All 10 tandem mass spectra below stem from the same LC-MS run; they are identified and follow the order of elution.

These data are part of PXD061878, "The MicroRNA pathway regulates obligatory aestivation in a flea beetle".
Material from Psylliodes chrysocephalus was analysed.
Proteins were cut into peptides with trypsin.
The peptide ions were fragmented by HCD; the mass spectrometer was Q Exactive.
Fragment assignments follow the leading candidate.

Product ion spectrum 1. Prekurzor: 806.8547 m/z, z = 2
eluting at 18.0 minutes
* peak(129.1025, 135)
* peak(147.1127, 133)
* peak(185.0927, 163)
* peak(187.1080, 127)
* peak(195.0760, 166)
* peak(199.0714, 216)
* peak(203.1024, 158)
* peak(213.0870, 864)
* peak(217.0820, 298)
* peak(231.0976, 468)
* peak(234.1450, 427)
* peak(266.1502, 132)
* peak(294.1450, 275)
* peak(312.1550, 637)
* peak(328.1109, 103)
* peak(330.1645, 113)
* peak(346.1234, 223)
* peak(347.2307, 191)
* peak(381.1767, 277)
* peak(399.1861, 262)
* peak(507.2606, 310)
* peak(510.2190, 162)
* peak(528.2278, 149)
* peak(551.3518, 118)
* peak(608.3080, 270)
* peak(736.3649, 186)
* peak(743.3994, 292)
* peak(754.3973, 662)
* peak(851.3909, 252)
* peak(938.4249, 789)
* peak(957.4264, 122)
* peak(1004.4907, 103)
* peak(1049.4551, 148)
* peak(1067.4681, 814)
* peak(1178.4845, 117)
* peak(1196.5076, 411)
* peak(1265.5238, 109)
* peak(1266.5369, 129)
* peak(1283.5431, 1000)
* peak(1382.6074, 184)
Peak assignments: 147.1127 = y1 | 234.1450 = y2 | 347.2307 = y3 | 507.2606 = y4 | 608.3080 = y5 | 736.3649 = y6 | 851.3909 = y7 | 938.4249 = y8 | 1067.4681 = y9 | 1196.5076 = y10 | 1283.5431 = y11 | 1382.6074 = y12 | 231.0976 = b2 | 330.1645 = b3 | 129.1025 = y1-H2O | 1049.4551 = y9-H2O | 1265.5238 = y11-H2O | 213.0870 = b2-H2O | 312.1550 = b3-H2O | 399.1861 = b4-H2O | 528.2278 = b5-H2O | 203.1024 = a2 | 187.1080 = VS internal | 199.0714 = SE-H2O internal | 217.0820 = SE internal | 346.1234 = SEE internal | 1266.5369 = y11-H2O iso1
Hits:
1) ETVSEESDQTC(cam)LSK 0.99
Backbone bonds with an ion: 12 of 13; Species: Psylliodes chrysocephalus; Precursor neutral mass: 1611.695 Da

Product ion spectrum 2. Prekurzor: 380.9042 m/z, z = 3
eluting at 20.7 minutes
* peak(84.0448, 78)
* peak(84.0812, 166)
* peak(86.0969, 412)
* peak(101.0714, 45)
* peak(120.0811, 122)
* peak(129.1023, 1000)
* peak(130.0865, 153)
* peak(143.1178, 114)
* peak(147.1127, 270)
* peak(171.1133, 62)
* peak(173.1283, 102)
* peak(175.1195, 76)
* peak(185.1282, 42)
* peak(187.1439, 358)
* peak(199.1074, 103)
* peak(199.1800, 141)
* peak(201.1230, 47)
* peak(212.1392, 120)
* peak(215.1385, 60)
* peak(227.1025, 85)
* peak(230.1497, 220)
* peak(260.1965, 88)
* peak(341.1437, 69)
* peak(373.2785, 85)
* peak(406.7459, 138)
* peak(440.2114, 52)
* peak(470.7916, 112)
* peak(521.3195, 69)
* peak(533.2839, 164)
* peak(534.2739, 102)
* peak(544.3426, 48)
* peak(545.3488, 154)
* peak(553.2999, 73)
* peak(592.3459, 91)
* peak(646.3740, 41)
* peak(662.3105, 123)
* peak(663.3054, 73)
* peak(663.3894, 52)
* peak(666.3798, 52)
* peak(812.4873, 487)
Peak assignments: 147.1127 = y1 | 260.1965 = y2 | 373.2785 = y3 | 187.1439 = y3 2+ | 812.4873 = y7 | 406.7459 = y7 2+ | 470.7916 = y8 2+ | 521.3195 = y9 2+ | 201.1230 = b2 | 129.1023 = y1-H2O | 130.0865 = y1-NH3 | 173.1283 = a2 | 341.1437 = PDQ internal | 440.2114 = PDQV internal | 553.2999 = PDQVL internal | 666.3798 = PDQVLI internal | 84.0448 = imm Q-NH3 | 84.0812 = imm K-NH3 | 86.0969 = imm L/I | 101.0714 = imm Q
Hits:
1) VTKPDQVLIK 0.99
Backbone bonds with an ion: 6 of 9; Species: Psylliodes chrysocephalus; Precursor neutral mass: 1139.691 Da

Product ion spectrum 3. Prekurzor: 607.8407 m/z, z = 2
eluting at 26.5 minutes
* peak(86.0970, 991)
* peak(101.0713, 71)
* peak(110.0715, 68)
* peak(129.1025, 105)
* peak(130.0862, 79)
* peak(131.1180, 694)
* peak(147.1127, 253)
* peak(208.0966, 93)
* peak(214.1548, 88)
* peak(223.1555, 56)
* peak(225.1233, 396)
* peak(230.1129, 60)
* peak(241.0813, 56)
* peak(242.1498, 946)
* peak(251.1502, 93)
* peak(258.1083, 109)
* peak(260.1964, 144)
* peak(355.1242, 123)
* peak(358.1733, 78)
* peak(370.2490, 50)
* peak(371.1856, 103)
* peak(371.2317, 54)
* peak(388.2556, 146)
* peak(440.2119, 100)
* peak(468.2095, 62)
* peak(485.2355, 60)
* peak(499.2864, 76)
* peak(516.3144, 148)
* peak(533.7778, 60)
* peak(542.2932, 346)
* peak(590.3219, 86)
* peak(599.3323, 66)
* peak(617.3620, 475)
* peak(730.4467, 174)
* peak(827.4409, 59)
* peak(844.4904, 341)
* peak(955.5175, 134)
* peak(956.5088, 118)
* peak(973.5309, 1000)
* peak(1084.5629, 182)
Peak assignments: 147.1127 = y1 | 260.1964 = y2 | 388.2556 = y3 | 516.3144 = y4 | 617.3620 = y5 | 730.4467 = y6 | 844.4904 = y7 | 973.5309 = y8 | 242.1498 = b2 | 485.2355 = b4 | 129.1025 = y1-H2O | 130.0862 = y1-NH3 | 371.2317 = y3-NH3 | 499.2864 = y4-NH3 | 955.5175 = y8-H2O | 956.5088 = y8-NH3 | 1084.5629 = y9-NH3 | 542.2932 = y9-H2O 2+ | 225.1233 = b2-NH3 | 468.2095 = b4-NH3 | 214.1548 = a2 | 599.3323 = precursor-NH3 2+ | 230.1129 = TQ internal | 258.1083 = QE internal | 358.1733 = TQQ internal | 86.0970 = imm L/I | 101.0713 = imm Q
Hits:
1) LQENLTQQLK 0.99
Backbone bonds with an ion: 8 of 9; Species: Psylliodes chrysocephalus; Precursor neutral mass: 1213.667 Da

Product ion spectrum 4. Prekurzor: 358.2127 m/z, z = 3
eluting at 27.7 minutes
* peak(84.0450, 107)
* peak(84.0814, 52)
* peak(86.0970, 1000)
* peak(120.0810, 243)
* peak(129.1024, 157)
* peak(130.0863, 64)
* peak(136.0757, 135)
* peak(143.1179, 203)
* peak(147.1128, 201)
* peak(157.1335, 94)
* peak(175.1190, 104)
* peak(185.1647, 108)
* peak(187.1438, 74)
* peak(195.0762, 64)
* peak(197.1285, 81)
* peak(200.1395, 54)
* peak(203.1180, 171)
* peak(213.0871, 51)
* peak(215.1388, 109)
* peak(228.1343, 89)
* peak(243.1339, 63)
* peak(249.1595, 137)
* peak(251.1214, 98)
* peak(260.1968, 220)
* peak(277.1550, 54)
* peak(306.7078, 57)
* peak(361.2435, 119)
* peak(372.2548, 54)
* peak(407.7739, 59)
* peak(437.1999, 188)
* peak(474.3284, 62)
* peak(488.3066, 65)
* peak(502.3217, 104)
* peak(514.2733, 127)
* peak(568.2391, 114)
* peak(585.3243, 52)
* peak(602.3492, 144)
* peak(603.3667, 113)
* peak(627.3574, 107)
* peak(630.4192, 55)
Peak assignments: 147.1128 = y1 | 630.4192 = y5 | 372.2548 = y6 2+ | 407.7739 = y7 2+ | 129.1024 = y1-H2O | 130.0863 = y1-NH3 | 306.7078 = y5-H2O 2+ | 84.0450 = imm E-H2O | 84.0814 = imm K-NH3 | 86.0970 = imm L/I
Hits:
1) EEALELLKK 0.95
Backbone bonds with an ion: 4 of 8; Species: Psylliodes chrysocephalus; Precursor neutral mass: 1071.616 Da

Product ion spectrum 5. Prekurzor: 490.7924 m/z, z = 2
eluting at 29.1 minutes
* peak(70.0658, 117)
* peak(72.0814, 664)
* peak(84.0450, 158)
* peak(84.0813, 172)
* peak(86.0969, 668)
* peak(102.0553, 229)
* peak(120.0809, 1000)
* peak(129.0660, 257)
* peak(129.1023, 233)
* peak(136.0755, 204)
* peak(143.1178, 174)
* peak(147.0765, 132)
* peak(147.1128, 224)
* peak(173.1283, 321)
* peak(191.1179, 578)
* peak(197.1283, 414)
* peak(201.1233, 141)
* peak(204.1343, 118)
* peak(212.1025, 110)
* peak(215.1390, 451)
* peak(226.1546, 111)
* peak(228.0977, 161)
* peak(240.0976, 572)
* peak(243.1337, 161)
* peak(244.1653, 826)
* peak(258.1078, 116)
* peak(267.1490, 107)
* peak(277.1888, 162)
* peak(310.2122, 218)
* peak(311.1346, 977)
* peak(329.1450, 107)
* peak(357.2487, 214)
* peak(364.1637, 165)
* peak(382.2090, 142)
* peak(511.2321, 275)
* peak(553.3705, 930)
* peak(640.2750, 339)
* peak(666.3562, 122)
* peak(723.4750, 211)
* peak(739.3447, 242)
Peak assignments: 147.1128 = y1 | 244.1653 = y2 | 357.2487 = y3 | 553.3705 = y5 | 277.1888 = y5 2+ | 723.4750 = y7 | 258.1078 = b2 | 329.1450 = b3 | 129.1023 = y1-H2O | 226.1546 = y2-H2O | 240.0976 = b2-H2O | 311.1346 = b3-H2O | 102.0553 = a1 | 197.1283 = VP internal | 310.2122 = PVL internal | 70.0658 = imm P | 72.0814 = imm V | 84.0450 = imm E-H2O | 84.0813 = imm K-NH3 | 86.0969 = imm L/I
Hits:
1) EQAVPVLPK 0.99
Backbone bonds with an ion: 6 of 8; Species: Psylliodes chrysocephalus; Precursor neutral mass: 979.570 Da

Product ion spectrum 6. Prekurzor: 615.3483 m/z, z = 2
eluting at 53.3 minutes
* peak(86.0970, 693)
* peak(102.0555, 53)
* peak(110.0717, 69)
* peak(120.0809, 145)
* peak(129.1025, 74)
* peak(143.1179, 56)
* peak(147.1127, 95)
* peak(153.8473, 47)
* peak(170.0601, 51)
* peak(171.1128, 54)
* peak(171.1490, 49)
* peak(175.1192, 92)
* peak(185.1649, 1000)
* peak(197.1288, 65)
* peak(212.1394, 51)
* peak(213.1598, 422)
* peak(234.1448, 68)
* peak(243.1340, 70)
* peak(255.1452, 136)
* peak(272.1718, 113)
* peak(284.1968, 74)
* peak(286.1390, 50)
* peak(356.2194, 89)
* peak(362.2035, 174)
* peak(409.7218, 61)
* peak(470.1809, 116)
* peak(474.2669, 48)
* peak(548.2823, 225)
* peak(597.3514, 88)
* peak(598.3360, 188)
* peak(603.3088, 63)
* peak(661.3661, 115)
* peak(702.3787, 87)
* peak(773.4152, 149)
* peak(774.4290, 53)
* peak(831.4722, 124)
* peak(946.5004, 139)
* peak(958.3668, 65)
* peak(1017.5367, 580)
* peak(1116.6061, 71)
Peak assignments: 147.1127 = y1 | 234.1448 = y2 | 362.2035 = y4 | 548.2823 = y5 | 661.3661 = y6 | 831.4722 = y8 | 946.5004 = y9 | 1017.5367 = y10 | 1116.6061 = y11 | 213.1598 = b2 | 284.1968 = b3 | 129.1025 = y1-H2O | 185.1649 = a2 | 143.1179 = VA-CO internal | 171.1128 = VA internal | 286.1390 = VAD internal | 86.0970 = imm L/I
Hits:
1) IVADGLLWGASK 0.99
Backbone bonds with an ion: 9 of 11; Species: Psylliodes chrysocephalus; Precursor neutral mass: 1228.682 Da

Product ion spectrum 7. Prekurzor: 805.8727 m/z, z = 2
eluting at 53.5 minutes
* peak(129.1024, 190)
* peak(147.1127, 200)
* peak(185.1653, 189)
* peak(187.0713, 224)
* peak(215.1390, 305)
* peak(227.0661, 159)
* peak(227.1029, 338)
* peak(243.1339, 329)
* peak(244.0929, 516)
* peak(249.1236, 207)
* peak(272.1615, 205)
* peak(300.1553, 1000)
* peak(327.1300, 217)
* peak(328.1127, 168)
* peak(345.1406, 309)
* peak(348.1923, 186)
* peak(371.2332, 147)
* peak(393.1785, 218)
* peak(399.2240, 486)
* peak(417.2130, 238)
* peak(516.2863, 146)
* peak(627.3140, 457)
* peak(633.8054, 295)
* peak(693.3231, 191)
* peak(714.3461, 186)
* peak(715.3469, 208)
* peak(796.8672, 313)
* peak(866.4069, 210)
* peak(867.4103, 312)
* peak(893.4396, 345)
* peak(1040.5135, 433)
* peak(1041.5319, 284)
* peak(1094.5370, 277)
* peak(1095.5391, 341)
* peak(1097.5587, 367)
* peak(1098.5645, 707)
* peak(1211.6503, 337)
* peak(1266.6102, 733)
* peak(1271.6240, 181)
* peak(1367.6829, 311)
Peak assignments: 147.1127 = y1 | 393.1785 = y3 | 693.3231 = y6 | 893.4396 = y8 | 1040.5135 = y9 | 1266.6102 = y11 | 633.8054 = y11 2+ | 244.0929 = b2 | 345.1406 = b3 | 129.1024 = y1-H2O | 227.0661 = b2-NH3 | 327.1300 = b3-H2O | 328.1127 = b3-NH3 | 796.8672 = precursor-H2O 2+ | 348.1923 = FSL internal
Hits:
1) QDTPEFSLNSVMDK 0.99
Backbone bonds with an ion: 7 of 13; Species: Psylliodes chrysocephalus; Precursor neutral mass: 1609.731 Da

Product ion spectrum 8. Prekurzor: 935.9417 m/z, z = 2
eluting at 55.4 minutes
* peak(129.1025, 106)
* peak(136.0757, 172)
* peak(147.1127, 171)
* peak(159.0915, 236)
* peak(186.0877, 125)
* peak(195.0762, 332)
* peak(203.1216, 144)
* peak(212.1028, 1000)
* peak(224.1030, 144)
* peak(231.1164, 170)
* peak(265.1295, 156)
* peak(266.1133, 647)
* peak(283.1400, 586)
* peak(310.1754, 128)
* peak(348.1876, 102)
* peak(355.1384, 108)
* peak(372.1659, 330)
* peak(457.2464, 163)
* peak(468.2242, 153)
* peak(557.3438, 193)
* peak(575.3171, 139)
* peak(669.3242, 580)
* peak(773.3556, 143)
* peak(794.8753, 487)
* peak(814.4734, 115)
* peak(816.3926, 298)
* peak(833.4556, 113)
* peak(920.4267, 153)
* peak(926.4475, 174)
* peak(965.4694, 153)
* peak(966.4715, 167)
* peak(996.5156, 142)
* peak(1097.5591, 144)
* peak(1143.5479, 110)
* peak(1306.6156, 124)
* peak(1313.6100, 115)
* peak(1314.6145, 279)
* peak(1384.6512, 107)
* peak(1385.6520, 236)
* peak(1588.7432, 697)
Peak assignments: 147.1127 = y1 | 310.1754 = y2 | 457.2464 = y3 | 669.3242 = y5 | 816.3926 = y6 | 1143.5479 = y9 | 1306.6156 = y10 | 1588.7432 = y13 | 794.8753 = y13 2+ | 212.1028 = b2 | 283.1400 = b3 | 129.1025 = y1-H2O | 195.0762 = b2-NH3 | 265.1295 = b3-H2O | 266.1133 = b3-NH3 | 186.0877 = GQ internal | 136.0757 = imm Y
Hits:
1) NPAPGQYNNVFPDFYK 0.99
Backbone bonds with an ion: 9 of 15; Species: Psylliodes chrysocephalus; Precursor neutral mass: 1869.869 Da

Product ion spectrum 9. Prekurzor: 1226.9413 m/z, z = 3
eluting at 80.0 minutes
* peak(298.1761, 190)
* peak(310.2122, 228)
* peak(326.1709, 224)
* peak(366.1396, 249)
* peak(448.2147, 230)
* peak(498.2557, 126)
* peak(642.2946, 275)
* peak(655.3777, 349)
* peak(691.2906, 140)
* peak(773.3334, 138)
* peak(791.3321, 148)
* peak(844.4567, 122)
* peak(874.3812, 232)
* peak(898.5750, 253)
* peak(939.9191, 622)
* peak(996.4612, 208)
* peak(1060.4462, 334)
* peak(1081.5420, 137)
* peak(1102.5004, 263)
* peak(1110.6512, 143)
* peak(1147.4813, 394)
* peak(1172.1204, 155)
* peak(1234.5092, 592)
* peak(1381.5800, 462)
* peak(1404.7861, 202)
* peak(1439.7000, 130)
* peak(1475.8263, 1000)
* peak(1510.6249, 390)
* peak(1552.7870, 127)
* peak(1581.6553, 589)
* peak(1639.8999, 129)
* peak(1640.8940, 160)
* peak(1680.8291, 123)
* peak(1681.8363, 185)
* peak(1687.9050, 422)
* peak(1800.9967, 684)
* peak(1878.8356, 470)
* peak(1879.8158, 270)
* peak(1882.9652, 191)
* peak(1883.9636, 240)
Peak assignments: 448.2147 = y4 | 642.2946 = y6 | 773.3334 = y7 | 874.3812 = y8 | 1060.4462 = y10 | 1147.4813 = y11 | 1234.5092 = y12 | 1381.5800 = y13 | 691.2906 = y13 2+ | 1510.6249 = y14 | 1581.6553 = y15 | 791.3321 = y15 2+ | 1878.8356 = y18 | 939.9191 = y18 2+ | 996.4612 = y19 2+ | 1102.5004 = y21 2+ | 898.5750 = b8 | 1110.6512 = b10 | 1404.7861 = b12 | 1475.8263 = b13 | 1687.9050 = b15 | 844.4567 = b15 2+ | 1800.9967 = b16 | 310.2122 = b3-H2O | 298.1761 = LPS internal | 326.1709 = PDL internal | 498.2557 = PSIAE internal
Hits:
1) LTLLSTIRPDFFAPDLPSIAEFSSGETMGHSADR 0.90
Backbone bonds with an ion: 16 of 33; Species: Psylliodes chrysocephalus; Precursor neutral mass: 3677.802 Da

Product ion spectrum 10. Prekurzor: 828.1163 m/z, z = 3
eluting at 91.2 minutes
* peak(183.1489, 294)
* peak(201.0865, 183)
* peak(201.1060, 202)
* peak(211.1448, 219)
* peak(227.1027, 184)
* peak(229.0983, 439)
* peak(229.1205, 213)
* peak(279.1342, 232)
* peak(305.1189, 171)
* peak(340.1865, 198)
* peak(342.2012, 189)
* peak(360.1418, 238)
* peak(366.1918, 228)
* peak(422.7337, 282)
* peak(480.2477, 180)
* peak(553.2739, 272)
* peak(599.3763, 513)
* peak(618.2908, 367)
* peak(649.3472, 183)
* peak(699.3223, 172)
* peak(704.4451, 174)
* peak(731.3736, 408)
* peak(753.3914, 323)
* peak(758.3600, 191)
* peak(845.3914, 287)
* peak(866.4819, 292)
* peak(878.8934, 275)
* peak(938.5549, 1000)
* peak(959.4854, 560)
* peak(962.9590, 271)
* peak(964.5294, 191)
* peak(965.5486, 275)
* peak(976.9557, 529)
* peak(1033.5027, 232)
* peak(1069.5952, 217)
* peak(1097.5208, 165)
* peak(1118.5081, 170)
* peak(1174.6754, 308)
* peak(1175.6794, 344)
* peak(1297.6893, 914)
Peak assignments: 599.3763 = y5 | 938.5549 = y8 | 1069.5952 = y9 | 1297.6893 = y11 | 649.3472 = y11 2+ | 618.2908 = b7 | 731.3736 = b8 | 959.4854 = b10 | 340.1865 = PEI internal | 342.2012 = IID internal | 360.1418 = PMM internal | 699.3223 = PMMPEI internal
Hits:
1) IM(ox)AAGSAIIDLLPMMPEIPEIIK 0.90
Backbone bonds with an ion: 7 of 22; Species: Psylliodes chrysocephalus; Precursor neutral mass: 2481.327 Da